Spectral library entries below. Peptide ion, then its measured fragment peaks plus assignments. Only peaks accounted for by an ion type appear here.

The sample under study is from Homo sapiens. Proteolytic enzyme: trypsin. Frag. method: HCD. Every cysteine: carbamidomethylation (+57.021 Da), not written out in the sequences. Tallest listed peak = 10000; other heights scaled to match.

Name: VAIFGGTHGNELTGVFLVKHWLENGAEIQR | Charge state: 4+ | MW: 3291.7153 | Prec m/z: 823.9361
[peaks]
110.072 : 2543 = imm(H);
120.081 : 4512 = imm(F);
143.118 : 5796 = a2;
159.092 : 2862 = imm(W);
171.113 : 10000 = b2;
175.119 : 2432 = y1;
233.165 : 2938 = int(IF-CO);
261.160 : 1211 = int(IF);
284.196 : 4496 = b3;
324.145 : 1060 = int(HW);
416.263 : 1233 = y3;
545.308 : 933 = b6;
616.332 : 2090 = y5;
673.365 : 3640 = y6;
676.835 : 5839 = y11²⁺;
740.886 : 3534 = y12²⁺;
787.406 : 5272 = y7;
790.418 : 2870 = y13²⁺;
846.964 : 2741 = y14²⁺;
916.448 : 6649 = y8;
920.501 : 5773 = y15²⁺;
954.838 : 4144 = y26³⁺;
998.526 : 5813 = y17²⁺;
1003.855 : 8441 = y27³⁺;
1029.533 : 5859 = y9;
1041.548 : 4572 = y28³⁺;
1049.061 : 5173 = y18²⁺;
1065.213 : 2784 = y29³⁺;
1083.517 : 2402 = b11;
1215.612 : 7538 = y10;
1255.661 : 3114 = y22²⁺;
1352.661 : 5630 = y11
ID confidence: very high

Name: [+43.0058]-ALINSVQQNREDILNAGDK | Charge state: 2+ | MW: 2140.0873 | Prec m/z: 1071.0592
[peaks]
129.102 : 3259 = y1-H2O;
130.086 : 1947 = y1-NH3;
147.113 : 3501 = y1;
186.087 : 718 = int(NA);
200.139 : 992 = a2;
228.134 : 10000 = b2;
262.140 : 1960 = y2;
313.223 : 709 = a3;
315.165 : 719 = int(INS);
319.161 : 4148 = y3;
341.218 : 4009 = b3;
358.134 : 760 = int(NAGD);
390.198 : 4329 = y4;
487.214 : 1368 = y5-NH3;
504.241 : 4780 = y5;
524.282 : 1024 = b5-H2O;
542.292 : 825 = b5;
617.325 : 2101 = y6;
623.349 : 732 = b6-H2O;
730.410 : 1882 = y7;
1062.539 : 2343 = prec-NH3²⁺;
1244.620 : 747 = y11;
1411.692 : 2385 = b12;
1483.715 : 1206 = y13-NH3;
1500.739 : 1027 = y13;
1524.775 : 790 = b13;
1525.781 : 988 = b13 iso1;
1686.842 : 722 = y15;
1800.883 : 1057 = y16;
1801.887 : 1396 = y16 iso1
ID confidence: high